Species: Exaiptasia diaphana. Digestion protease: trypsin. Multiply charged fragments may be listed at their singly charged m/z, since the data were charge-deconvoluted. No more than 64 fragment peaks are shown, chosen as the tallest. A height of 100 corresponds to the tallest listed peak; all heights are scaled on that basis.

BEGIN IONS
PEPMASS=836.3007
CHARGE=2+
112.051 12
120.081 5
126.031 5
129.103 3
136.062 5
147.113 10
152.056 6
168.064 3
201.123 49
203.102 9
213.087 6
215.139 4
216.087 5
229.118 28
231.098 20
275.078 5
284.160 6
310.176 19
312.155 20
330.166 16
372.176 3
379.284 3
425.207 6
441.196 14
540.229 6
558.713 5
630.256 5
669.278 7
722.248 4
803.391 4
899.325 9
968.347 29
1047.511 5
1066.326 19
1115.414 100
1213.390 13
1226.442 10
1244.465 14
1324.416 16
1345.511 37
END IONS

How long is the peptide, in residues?
Its length is 13 residues.

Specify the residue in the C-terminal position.
Lysine (K).

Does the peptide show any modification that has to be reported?
Yes, modified as follows: phosphorylation on S6.

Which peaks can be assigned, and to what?
  147.113 y1
  310.176 y2
  425.207 y3
  540.229 y4
  669.278 y5
  899.325 y7
  1066.326 y8
  1213.390 y9
  722.248 y11++
  229.118 b2
  330.166 b3
  129.103 y1-H2O
  968.347 y8-H3PO4
  1115.414 y9-H3PO4
  1244.465 y10-H3PO4
  1324.416 y10-H2O
  1345.511 y11-H3PO4
  312.155 b3-H2O
  441.196 b4-H2O
  201.123 a2
  203.102 int TE-CO
  213.087 int TE-H2O
  215.139 int LT
  231.098 int TE
  120.081 imm(F)

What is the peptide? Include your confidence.
DLTEFS(ph)DDEDDYK (99%)

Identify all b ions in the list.
b2 and b3.

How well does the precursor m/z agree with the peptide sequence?
The deviation from the calculated m/z of 836.3009 is -0.3 ppm.